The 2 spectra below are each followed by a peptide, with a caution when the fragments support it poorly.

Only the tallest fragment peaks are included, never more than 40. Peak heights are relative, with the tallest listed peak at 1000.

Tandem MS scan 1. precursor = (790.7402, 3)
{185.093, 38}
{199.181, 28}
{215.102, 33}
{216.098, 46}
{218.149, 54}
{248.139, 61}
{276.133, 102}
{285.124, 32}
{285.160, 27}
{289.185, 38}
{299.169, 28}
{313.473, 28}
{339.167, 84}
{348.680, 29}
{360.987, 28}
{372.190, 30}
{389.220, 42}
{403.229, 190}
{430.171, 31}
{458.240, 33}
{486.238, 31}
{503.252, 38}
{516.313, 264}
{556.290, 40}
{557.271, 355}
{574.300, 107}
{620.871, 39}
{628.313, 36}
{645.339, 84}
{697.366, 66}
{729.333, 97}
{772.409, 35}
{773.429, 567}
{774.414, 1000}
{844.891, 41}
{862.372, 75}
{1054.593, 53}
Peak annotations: none
Leading candidate: no peptide assigned

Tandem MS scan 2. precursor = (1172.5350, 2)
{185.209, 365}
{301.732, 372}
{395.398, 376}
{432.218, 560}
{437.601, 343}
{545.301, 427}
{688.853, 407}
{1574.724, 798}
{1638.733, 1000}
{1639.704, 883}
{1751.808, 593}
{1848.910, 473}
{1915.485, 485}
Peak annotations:
* 432.218 = y3+
* 545.301 = y4+
* 1574.724 = y14-CH4SO+
* 1638.733 = y14+
* 1751.808 = y15+
Leading candidate: ATYDAAIAENTSM[+15.9949]SDELIQER, 0.60; alternatively anything else, 0.40

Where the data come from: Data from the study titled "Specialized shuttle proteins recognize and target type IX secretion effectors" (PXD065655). The sample was prepared from Flavobacterium johnsoniae. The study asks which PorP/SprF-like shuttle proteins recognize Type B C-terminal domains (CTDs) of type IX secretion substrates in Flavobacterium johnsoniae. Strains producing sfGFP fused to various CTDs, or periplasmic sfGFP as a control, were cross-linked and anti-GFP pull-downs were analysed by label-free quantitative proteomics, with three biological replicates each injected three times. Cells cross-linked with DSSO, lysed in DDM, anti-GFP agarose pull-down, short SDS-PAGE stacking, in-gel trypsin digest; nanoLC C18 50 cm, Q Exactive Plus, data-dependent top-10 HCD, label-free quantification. Experimental condition: strain: CJ1827 (streptomycin-resistant derivative of ATCC 17061); material: cell lysate; medium: Casitone Yeast Extract (CYE); extract: anti-GFP co-immunoprecipitation after DSSO cross-linking. The digestion used trypsin. The instrument used was Q Exactive Plus. Note that fragments of known charge are reported as if singly charged.